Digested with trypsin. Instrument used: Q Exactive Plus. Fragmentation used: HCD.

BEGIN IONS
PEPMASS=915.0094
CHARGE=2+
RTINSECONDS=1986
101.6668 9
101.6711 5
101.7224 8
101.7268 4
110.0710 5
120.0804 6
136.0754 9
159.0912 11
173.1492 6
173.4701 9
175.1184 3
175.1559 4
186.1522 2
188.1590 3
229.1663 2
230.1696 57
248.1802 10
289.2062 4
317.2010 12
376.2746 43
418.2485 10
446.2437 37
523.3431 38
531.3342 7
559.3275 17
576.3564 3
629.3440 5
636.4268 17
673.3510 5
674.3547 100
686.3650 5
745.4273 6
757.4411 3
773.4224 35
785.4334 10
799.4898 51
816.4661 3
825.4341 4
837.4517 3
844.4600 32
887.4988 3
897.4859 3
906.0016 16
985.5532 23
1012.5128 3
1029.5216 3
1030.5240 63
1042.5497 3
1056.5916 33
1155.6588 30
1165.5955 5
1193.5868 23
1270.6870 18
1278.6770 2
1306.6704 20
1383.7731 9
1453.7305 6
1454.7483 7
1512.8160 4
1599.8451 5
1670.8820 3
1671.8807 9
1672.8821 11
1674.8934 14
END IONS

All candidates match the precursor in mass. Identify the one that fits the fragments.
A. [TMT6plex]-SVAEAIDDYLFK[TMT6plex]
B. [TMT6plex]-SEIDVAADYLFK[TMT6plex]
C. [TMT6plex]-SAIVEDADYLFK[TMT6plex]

B ([TMT6plex]-SEIDVAADYLFK[TMT6plex]).

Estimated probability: 0.99
Peaks accounted for:
ion	m/z
y1	376.2746
y2	523.3431
y3	636.4268
y4	799.4898
y6	985.5532
y7	1056.5916
y8	1155.6588
y9	1270.6870
y10	1383.7731
y11	1512.8160
b1	317.2010
b2	446.2437
b3	559.3275
b4	674.3547
b5	773.4224
b6	844.4600
b8	1030.5240
b9	1193.5868
b10	1306.6704
b11	1453.7305
b7-H2O	897.4859
b8-H2O	1012.5128
a1	289.2062
a2	418.2485
a3	531.3342
a5	745.4273
a6	816.4661
a9	1165.5955
a10	1278.6770
prec-H2O++	906.0016
immonium F	120.0804
immonium Y	136.0754
intact tag	230.1696